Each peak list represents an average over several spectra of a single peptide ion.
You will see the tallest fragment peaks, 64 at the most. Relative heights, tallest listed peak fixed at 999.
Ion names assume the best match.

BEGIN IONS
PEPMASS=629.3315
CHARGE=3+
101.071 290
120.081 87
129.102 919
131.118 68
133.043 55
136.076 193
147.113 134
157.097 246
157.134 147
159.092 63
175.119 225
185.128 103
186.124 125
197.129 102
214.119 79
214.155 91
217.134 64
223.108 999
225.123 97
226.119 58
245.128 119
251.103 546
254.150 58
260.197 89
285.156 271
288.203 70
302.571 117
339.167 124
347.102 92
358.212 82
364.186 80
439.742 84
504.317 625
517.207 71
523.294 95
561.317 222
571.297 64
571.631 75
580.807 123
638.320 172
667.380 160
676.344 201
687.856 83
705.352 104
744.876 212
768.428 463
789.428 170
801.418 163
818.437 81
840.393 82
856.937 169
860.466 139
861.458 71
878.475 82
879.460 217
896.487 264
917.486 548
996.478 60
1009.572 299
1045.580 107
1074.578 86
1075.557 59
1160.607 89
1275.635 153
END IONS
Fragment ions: 101.071: Q immonium | 129.102: a2+ | 133.043: C(cam) immonium | 157.097: b2+ | 175.119: y1+ | 285.156: b3+ | 288.203: y2+ | 523.294: y9++ | 561.317: y4+ | 580.807: y10++ | 638.320: y11++ | 676.344: y5+ | 687.856: y12++ | 744.876: y13++ | 789.428: y6+ | 801.418: y14++ | 856.937: y15-NH3++ | 860.466: y7+ | 861.458: y7+ 13C | 917.486: y8+ | 1045.580: y9+ | 1160.607: y10+ | 1275.635: y11+
Candidates:
1. GVQLNVDDKGALDC[Carbamidomethyl]ILR: 99%
Mods: carbamidomethylation on C14; Calculated monoisotopic mass: 1884.9727 Da; Bonds covered: 14 of 16; Protein's organism: Escherichia coli; Order not fixed by the main ion series: G1-V2, C14-I15

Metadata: The sample analysed here came from Escherichia coli. MS2 fragmentation method: HCD.